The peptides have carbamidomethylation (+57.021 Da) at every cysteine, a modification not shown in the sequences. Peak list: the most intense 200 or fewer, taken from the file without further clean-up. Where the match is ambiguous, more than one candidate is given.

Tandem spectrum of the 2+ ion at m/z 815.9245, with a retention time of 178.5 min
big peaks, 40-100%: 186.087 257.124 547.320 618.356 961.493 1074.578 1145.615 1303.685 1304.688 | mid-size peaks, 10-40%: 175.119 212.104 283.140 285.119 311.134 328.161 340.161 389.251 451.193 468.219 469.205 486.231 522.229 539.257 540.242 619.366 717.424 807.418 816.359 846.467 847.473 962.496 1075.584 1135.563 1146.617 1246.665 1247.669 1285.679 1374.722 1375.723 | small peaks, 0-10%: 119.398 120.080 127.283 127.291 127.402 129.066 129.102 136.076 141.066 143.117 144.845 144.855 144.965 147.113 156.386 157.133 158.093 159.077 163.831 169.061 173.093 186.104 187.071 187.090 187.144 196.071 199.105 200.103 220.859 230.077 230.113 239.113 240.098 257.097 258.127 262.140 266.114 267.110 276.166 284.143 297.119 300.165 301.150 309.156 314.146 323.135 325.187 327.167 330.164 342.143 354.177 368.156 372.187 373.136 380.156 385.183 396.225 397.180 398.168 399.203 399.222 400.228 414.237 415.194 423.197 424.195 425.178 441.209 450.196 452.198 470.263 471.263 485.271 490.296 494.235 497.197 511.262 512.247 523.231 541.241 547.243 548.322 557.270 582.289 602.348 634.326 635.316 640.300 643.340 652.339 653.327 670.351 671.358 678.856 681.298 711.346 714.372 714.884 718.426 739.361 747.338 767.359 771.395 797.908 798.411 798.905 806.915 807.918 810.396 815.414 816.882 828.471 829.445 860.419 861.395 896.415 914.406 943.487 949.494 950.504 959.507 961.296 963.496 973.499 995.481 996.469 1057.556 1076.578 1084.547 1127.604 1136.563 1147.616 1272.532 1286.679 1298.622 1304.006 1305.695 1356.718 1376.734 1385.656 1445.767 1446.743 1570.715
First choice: ANAAGTALDEVAGTLTR (0.98)
Chemical formula: C67H115N21O26
Calculated monoisotopic mass: 1629.8322 Da
Error: +1.4 ppm
Explained intensity: 77%
Backbone bonds with an ion: 15 of 16
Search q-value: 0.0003
Neutral mass: 1629.834 Da
Residues whose order the peaks leave open: A1-N2
Fragment assignments: 175.119: y1 | 276.166: y2 | 389.251: y3 | 490.296: y4 | 547.320: y5 | 618.356: y6 | 717.424: y7 | 846.467: y8 | 961.493: y9 | 1074.578: y10 | 1145.615: y11 | 1246.665: y12 | 1303.685: y13 | 1374.722: y14 | 1445.767: y15 | 186.087: b2 | 257.124: b3 | 328.161: b4 | 385.183: b5 | 486.231: b6 | 557.270: b7 | 670.351: b8 | 829.445: y8-NH3 | 943.487: y9-H2O | 1057.556: y10-NH3 | 1127.604: y11-H2O | 1285.679: y13-H2O | 643.340: y13-H2O++ | 1356.718: y14-H2O | 678.856: y14-H2O++ | 714.372: y15-H2O++ | 771.395: y16-H2O++ | 169.061: b2-NH3 | 239.113: b3-H2O | 240.098: b3-NH3 | 311.134: b4-NH3 | 368.156: b5-NH3 | 468.219: b6-H2O | 469.205: b6-NH3 | 539.257: b7-H2O | 540.242: b7-NH3 | 653.327: b8-NH3 | 896.415: b10-H2O | 995.481: b11-H2O | 996.469: b11-NH3 | 158.093: a2 | 300.165: a4 | 806.915: prec-H2O++ | 129.066: int. AG | 141.066: int. GT-H2O | 159.077: int. GT | 173.093: int. TA | 200.103: int. AAG | 212.104: int. AGT-H2O | 230.113: int. AGT | 301.150: int. AAGT | 314.146: int. NAAG | 187.090: b2 13C | 258.127: b3 13C | 541.241: b7-NH3 13C | 548.322: y5 13C | 671.358: b8 13C | 718.426: y7 13C | 807.418: prec-H2O++ 13C | 807.918: prec-H2O++ 13C2 | 847.473: y8 13C | 962.496: y9 13C | 963.496: y9 13C2 | 1075.584: y10 13C | 1076.578: y10 13C2 | 1146.617: y11 13C | 1147.616: y11 13C2 | 1247.669: y12 13C | 1286.679: y13-H2O 13C | 1304.688: y13 13C | 1305.695: y13 13C2 | 1375.723: y14 13C | 1376.734: y14 13C2

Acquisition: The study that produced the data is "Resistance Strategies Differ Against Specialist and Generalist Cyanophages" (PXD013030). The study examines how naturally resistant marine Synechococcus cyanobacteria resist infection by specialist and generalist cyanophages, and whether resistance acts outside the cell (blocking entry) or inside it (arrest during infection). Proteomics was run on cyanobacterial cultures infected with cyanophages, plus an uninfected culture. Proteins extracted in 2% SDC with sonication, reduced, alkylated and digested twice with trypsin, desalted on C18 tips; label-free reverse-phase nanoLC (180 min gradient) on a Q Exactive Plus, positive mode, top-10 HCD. Sample details: organism: Synechococcus; treatment: cyanophage infection. Protein digestion was performed with trypsin. For these spectra the fragmentation method was HCD.